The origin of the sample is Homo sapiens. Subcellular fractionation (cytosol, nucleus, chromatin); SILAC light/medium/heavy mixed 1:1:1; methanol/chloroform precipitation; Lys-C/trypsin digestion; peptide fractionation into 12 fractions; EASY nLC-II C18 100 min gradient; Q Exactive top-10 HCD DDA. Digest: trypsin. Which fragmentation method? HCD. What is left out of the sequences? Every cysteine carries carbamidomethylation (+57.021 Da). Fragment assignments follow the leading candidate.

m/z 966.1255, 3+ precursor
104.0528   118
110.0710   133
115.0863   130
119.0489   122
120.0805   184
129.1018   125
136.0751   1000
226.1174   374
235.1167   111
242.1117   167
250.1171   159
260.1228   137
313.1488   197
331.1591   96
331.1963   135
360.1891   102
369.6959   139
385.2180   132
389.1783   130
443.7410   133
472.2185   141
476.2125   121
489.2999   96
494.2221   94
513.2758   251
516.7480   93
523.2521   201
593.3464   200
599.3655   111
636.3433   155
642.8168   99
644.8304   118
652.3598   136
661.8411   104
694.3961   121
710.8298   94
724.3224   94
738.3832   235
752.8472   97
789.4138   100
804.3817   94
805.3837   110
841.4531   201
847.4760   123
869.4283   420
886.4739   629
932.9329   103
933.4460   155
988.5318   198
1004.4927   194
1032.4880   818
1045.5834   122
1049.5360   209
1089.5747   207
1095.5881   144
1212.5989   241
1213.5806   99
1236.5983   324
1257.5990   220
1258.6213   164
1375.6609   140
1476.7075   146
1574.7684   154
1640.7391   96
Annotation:
y4: 489.30
y5: 652.36
y6: 789.41
y7: 886.47
y7^2: 443.74
y8: 1049.54
y9: 1212.60
y10: 1375.66
y11: 1476.71
b3: 385.22
b4: 513.28
b6: 738.38
b6^2: 369.70
b7: 869.43
b8: 1032.49
b8^2: 516.75
b10: 1257.60
b11^2: 710.83
y1-H2O: 129.10
b12-NH3^2: 752.85
a8: 1004.49
int QP: 226.12
int PH: 235.12
int YPQ: 389.18
imm M: 104.05
imm H: 110.07
imm Y: 136.08
Assignment: RLDQPQMYPQYTYYYPHYLQTK - confident
Mods: none
Mass error: -5.0 ppm
Bonds covered: 14 of 21
Organism: Homo sapiens
Precursor neutral mass: 2895.355 Da